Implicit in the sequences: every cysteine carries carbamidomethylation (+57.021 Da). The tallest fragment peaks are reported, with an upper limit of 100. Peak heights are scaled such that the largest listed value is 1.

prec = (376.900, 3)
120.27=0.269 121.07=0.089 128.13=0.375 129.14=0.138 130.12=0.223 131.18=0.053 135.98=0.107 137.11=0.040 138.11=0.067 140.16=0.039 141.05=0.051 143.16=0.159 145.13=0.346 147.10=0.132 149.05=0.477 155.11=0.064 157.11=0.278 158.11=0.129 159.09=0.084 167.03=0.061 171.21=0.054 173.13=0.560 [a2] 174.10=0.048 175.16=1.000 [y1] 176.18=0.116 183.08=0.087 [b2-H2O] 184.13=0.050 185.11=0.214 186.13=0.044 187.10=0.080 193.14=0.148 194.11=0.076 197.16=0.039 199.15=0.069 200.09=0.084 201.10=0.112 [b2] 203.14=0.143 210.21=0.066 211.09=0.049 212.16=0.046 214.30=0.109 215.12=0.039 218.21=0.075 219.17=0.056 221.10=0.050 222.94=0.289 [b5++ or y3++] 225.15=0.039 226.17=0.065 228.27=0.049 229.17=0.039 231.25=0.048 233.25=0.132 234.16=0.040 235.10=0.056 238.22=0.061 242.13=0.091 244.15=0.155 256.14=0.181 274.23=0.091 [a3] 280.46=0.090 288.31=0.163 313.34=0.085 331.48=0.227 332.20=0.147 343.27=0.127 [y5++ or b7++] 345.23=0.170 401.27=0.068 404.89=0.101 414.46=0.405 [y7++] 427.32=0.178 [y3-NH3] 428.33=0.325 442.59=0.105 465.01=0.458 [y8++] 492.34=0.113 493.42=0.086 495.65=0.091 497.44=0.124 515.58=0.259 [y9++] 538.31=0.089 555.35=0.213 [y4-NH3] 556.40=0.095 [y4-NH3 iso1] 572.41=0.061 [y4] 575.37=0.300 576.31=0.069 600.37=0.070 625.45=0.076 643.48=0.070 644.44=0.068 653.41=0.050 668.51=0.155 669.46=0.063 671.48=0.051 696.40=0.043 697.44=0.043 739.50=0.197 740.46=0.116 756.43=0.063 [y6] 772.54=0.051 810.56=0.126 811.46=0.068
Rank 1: VTTAALQLRR
Confidence: confident, 99%
PTMs: none | Formula: C48H89N17O14 | From protein: Putative maltooligosyltrehalose synthase (MSMEG3192, A4ZHS7) | Residues whose order the peaks leave open: A5-L6, Q7-R9

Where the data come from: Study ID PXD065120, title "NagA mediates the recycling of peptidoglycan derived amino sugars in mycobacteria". Sample source (organism): Mycolicibacterium smegmatis. Experimental condition: material: whole cells; medium: Middlebrook 7H9; time: mid-exponential phase (OD600 0.8); genotype: wild type. Proteolysis: trypsin. The instrument used was Orbitrap Fusion. Expect fragment mass errors of up to 0.5 m/z.